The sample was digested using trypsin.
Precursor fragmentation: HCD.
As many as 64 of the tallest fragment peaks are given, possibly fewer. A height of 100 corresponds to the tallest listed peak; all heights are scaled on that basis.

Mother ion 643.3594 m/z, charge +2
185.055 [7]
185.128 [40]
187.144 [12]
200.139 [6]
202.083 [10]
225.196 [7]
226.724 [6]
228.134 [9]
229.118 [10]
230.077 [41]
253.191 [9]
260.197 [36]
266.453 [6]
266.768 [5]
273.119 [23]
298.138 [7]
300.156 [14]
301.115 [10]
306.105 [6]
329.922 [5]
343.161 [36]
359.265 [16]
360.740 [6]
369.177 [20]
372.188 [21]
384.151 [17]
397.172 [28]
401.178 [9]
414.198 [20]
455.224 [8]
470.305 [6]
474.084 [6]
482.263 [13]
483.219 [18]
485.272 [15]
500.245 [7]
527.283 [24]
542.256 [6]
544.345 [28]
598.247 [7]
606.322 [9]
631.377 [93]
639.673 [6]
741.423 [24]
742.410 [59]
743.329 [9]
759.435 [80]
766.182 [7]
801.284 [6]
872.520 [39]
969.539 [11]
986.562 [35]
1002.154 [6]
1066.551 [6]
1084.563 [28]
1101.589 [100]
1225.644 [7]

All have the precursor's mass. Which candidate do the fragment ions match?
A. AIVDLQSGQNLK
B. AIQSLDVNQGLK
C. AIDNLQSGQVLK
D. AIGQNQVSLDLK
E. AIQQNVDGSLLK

Final answer: C, AIDNLQSGQVLK. How many b and y ions match? 3 for A, 3 for B, 12 for C, 3 for D and 3 for E.

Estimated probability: 0.99
Fragment ions: b2 = 185.128, int NL-CO = 200.139, int DN-CO = 202.083, int NL = 228.134, int ID = 229.118, int DN = 230.077, y2 = 260.197, int QSG = 273.119, b3 = 300.156, int IDN = 343.161, y3 = 359.265, int SGQV = 372.188, b4-NH3 = 397.172, int QSGQ = 401.178, b4 = 414.198, y9-NH3^2+ = 485.272, b5 = 527.283, y5 = 544.345, y6 = 631.377, y7-H2O = 741.423, y7-NH3 = 742.410, y7 = 759.435, y8 = 872.520, y9-NH3 = 969.539, y9 = 986.562, y10-NH3 = 1084.563, y10 = 1101.589